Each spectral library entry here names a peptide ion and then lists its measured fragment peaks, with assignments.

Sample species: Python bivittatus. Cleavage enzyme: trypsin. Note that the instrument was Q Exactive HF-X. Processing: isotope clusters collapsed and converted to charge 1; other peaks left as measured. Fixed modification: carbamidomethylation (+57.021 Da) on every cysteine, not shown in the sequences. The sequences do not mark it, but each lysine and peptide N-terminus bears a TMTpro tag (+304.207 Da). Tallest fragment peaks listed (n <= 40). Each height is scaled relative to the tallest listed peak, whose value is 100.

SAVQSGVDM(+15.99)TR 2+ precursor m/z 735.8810
110.072 1; 175.119 5 (y1+); 230.170 4; 259.141 4 (y2-NH3+); 276.167 2 (y2+)
284.135 2; 305.214 2 (intact tag); 359.203 11 (y3-CH4SO+); 392.246 4 (b1+); 423.202 6 (y3+)
450.317 4; 463.283 4 (b2+); 534.357 2 (a3+); 562.352 6 (b3+); 690.410 4 (b4+)
699.306 2; 717.349 1 (y7-CH4SO+); 777.443 2 (b5+); 834.464 2 (b6+); 845.412 2 (y8-CH4SO+)
905.538 2 (a7+); 933.531 2 (b7+); 944.477 2 (y9-CH4SO+); 1015.515 3 (y10-CH4SO+); 1020.565 3 (a8+)
1048.559 7 (b8+); 1102.548 2; 1177.592 3 (b9-H2O+); 1233.613 7; 1251.637 79
1278.632 5 (b10-H2O+); 1297.615 2; 1315.635 22; 1321.702 2; 1362.728 3
1388.741 3; 1406.755 100; 1452.745 2; 1455.729 2; 1470.753 36 (p+)
Confidence: high, 99%

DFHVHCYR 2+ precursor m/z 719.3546
110.072 8 (immonium H); 175.119 8 (y1+); 209.987 2; 230.170 3; 237.134 2
298.096 6; 338.183 3 (y2+); 420.241 13 (b1+); 481.186 3 (y3-NH3+); 498.212 4 (y3+)
567.310 4 (b2+); 575.239 3; 618.245 7 (y4-NH3+); 635.271 8 (y4+); 676.373 4 (a3+)
704.368 13 (b3+); 734.340 5 (y5+); 775.442 2 (a4+); 779.356 2; 803.437 9 (b4+)
871.398 5 (y6+); 912.500 4 (a5+); 940.495 5 (b5+); 1001.439 3 (y7-NH3+); 1018.467 46 (y7+)
1072.530 2; 1133.492 2; 1205.526 3; 1208.535 4; 1222.546 4
1259.537 10; 1264.554 18; 1276.563 64; 1282.582 100; 1305.557 4
1310.575 6; 1346.692 2; 1377.667 3; 1420.673 5; 1437.699 80 (p+)
Confidence: high, 99%

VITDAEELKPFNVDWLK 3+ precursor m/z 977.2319
110.072 19; 120.081 12 (immonium F); 230.170 31; 233.180 12; 293.113 29
305.214 24 (intact tag); 323.225 21; 388.289 21; 404.283 39 (b1+); 406.197 16
451.320 74 (y1+); 473.170 12; 508.341 10; 517.367 15 (b2+); 548.373 11
564.405 19 (y2+); 580.363 13; 582.187 15; 609.389 12; 733.442 24 (b4+)
750.483 32 (y3+); 865.511 17 (y4+); 887.452 29; 933.522 10 (b6+); 986.519 12
1035.521 19; 1062.565 21 (b7+); 1175.650 15 (b8+); 1186.636 14; 1320.624 58
1322.744 59 (y8+); 1385.782 28; 1387.287 51; 1388.789 13; 1451.828 16
1579.955 10 (a9+); 1607.949 75 (b9+); 1966.112 11 (b12+); 2180.208 23 (b14+); 2929.685 100 (p+)
Confidence: high, 99%